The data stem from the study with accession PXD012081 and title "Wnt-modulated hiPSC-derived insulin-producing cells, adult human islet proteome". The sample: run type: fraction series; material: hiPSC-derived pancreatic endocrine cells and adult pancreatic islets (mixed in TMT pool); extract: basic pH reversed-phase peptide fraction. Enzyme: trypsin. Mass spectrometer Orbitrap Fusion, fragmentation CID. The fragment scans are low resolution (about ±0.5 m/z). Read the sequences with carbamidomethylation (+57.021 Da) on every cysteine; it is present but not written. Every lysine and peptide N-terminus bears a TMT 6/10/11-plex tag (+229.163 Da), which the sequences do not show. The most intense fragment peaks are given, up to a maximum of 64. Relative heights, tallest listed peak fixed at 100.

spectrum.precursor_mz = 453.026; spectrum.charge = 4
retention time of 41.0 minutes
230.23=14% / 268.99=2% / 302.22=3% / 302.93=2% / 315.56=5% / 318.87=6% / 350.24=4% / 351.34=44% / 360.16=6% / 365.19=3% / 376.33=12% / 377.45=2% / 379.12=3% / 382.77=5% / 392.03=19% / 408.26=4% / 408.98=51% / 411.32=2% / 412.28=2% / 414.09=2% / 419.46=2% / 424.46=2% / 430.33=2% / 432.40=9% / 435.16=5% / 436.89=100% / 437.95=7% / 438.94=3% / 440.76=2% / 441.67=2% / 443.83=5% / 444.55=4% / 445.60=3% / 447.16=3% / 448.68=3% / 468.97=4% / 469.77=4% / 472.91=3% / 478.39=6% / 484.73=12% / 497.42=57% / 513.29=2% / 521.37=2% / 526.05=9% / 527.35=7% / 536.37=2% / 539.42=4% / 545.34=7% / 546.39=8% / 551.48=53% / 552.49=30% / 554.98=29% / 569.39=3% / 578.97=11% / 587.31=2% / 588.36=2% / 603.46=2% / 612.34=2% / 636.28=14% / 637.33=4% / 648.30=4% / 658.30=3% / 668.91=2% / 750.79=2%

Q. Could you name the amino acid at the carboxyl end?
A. Lysine, symbol K.

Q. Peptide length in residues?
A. Residue count: 9.

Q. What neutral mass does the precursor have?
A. The m/z less the proton mass (1.00728), all multiplied by 4, is 1808.075 Da.

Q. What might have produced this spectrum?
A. RSLDDKPYK
Confidence: very high

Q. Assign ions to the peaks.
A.
376.33,y1
539.42,y2
497.42,y4++
554.98,y5++
351.34,b4++
408.98,b5++
392.03,b6+++
636.28,y3 or b7++
377.45,y1 iso1

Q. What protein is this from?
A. Zinc finger protein 22 (ZNF22, P17026), residues 48 to 56.

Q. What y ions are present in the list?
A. y1, y2, y4 and y5.

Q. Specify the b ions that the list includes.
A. b4, b5 and b6.

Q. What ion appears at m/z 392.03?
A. Ion: b6+++. m/z: 392.03. Corresponds to the first 6 residues (RSLDDK), charge 3+.